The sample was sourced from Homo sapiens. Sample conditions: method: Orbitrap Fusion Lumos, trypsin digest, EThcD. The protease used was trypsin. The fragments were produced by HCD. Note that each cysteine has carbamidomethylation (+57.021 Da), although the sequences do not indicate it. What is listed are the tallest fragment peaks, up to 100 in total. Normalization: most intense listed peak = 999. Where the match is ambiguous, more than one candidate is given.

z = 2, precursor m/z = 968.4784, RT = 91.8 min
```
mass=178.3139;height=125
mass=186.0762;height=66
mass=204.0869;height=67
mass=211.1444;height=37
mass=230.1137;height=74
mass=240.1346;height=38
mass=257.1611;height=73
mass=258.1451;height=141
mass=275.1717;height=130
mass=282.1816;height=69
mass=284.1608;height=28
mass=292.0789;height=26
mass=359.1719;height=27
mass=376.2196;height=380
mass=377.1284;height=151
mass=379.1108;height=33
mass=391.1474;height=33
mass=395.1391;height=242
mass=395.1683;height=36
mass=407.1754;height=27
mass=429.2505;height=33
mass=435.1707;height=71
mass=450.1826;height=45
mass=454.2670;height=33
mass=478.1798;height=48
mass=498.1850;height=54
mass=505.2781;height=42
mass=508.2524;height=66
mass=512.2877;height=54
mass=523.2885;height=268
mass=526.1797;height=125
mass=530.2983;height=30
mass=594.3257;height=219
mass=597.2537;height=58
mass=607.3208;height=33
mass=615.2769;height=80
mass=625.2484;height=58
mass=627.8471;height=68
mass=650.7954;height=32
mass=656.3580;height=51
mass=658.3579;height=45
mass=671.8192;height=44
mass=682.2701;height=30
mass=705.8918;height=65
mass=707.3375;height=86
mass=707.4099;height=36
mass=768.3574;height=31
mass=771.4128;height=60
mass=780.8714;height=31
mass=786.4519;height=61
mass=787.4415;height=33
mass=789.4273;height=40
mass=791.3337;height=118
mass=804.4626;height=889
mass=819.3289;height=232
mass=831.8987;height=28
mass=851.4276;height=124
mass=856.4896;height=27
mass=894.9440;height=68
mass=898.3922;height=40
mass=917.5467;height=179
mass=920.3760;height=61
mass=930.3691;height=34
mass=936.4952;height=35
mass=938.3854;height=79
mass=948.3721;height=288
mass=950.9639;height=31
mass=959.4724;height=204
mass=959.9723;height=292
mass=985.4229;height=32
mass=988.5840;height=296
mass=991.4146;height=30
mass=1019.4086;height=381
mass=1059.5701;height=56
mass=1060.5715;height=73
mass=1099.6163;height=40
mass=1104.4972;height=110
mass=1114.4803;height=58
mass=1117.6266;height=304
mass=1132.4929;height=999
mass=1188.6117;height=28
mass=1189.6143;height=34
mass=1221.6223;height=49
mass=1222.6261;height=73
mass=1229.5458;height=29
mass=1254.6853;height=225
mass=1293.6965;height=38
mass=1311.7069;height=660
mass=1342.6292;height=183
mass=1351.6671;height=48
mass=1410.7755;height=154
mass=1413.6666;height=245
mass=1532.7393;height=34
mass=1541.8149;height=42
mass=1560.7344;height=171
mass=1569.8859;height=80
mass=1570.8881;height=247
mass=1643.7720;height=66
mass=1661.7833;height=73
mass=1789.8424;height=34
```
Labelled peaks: 275.1717: y2, 376.2196: y3, 523.2885: y4, 594.3257: y5, 707.4099: y6, 804.4626: y7, 917.5467: y8, 988.5840: y9, 1117.6266: y10, 1254.6853: y11, 627.8471: y11++, 1311.7069: y12, 656.3580: y12++, 1410.7755: y13, 705.8918: y13++, 1541.8149: y14, 771.4128: y14++, 851.4276: y15++, 894.9440: y16++, 395.1391: b3, 526.1797: b4, 625.2484: b5, 682.2701: b6, 819.3289: b7, 948.3721: b8, 1019.4086: b9, 1132.4929: b10, 1229.5458: b11, 615.2769: b11++, 1342.6292: b12, 671.8192: b12++, 1413.6666: b13, 707.3375: b13++, 1560.7344: b14, 780.8714: b14++, 1661.7833: b15, 1789.8424: b16, 257.1611: y2-H2O, 258.1451: y2-NH3, 505.2781: y4-H2O, 786.4519: y7-H2O, 787.4415: y7-NH3, 1099.6163: y10-H2O, 1293.6965: y12-H2O, 377.1284: b3-H2O, 930.3691: b8-H2O, 1114.4803: b10-H2O, 1643.7720: b15-H2O, 498.1850: a4, 597.2537: a5, 791.3337: a7, 920.3760: a8, 991.4146: a9, 1104.4972: a10, 1532.7393: a14, 959.4724: p-H2O++, 959.9723: p-NH3++, 211.1444: int. LP, 230.1137: int. TQ, 282.1816: int. ALP, 292.0789: int. CM, 379.1108: int. SCM, 391.1474: int. CMV, 395.1683: int. GHEA, 429.2505: int. PLAF, 478.1798: int. SCMV, 530.2983: int. PLAFT, 658.3579: int. PLAFTQ
Peptide call: FSCMVGHEALPLAFTQK
Match confidence: confident, 99%
Calculated monoisotopic mass: 1934.9383 Da
Cleavages seen: 16 of 16
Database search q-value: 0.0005
Peptide ends: one end was not made by the enzyme
Order not shown by the fragments: none